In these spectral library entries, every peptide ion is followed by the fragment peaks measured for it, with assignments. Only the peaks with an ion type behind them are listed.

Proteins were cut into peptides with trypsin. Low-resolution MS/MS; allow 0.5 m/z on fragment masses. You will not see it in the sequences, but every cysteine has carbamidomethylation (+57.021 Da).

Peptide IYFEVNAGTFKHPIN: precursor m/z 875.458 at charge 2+
  343.19|35 [y3]
  462.29|22 [y4-18]
  480.33|17 [y4]
  553.34|26 [b4]
  608.49|18 [y5]
  624.39|16 [a5]
  737.44|31 [y6-18 or y13^2+]
  755.58|27 [y6]
  819.51|19 [b7-18]
  837.49|33 [b7]
  896.54|16 [y8-17]
  913.57|63 [y8]
  914.55|37 [y8 iso1]
  966.57|17 [y9-18]
  967.57|19 [y9-17 or a9]
  984.59|35 [y9]
  985.57|25 [y9 iso1]
  1098.66|69 [y10]
  1099.63|47 [y10 iso1]
  1197.69|27 [y11]
  1198.69|23 [y11 iso1]
  1389.78|100 [b12-18]
  1390.79|95 [b12-18 iso1]
ID confidence: 99%